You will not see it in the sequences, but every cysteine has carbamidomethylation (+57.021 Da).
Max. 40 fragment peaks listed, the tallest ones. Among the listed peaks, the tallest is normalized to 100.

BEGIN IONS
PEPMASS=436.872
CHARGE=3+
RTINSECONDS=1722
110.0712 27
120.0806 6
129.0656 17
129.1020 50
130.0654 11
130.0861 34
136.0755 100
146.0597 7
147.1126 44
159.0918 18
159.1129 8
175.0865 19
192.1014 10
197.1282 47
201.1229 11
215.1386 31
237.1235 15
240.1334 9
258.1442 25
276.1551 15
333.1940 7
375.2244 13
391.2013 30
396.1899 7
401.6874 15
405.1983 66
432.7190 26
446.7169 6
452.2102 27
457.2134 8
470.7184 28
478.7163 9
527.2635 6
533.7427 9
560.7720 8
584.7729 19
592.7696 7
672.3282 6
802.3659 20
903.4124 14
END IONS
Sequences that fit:
- EIYTSNHMWK, probability 0.99
Elemental formula: C59H85N15O17S
Share of listed intensity explained: 47%
Bonds covered: 5 of 9
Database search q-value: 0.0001
Assigned peaks: 147.1126 = y1+, 333.1940 = y2+, 802.3659 = y6+, 401.6874 = y6++, 903.4124 = y7+, 452.2102 = y7++, 533.7427 = y8++, 129.1020 = y1-H2O+, 130.0861 = y1-NH3+, 215.1386 = a2+, 110.0712 = immonium H, 136.0755 = immonium Y, 159.0918 = immonium W

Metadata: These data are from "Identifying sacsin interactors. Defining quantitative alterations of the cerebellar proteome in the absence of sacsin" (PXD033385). Species listed for the study: Homo sapiens and Mus musculus. Mouse cerebellum lysed in 8 M urea, in-solution trypsin digestion, label-free nLC-ESI-MS/MS on Orbitrap Exploris 480; sacsin immunoprecipitation eluates from differentiated SH-SY5Y cells analysed on Q Exactive HF. Conditions of this sample: strain: C57BL/6; material: cerebellum; genotype: wild type; extract: whole tissue lysate (8 M urea); method: Orbitrap Exploris 480. Enzymatic digestion was performed using trypsin. Which fragmentation method? HCD.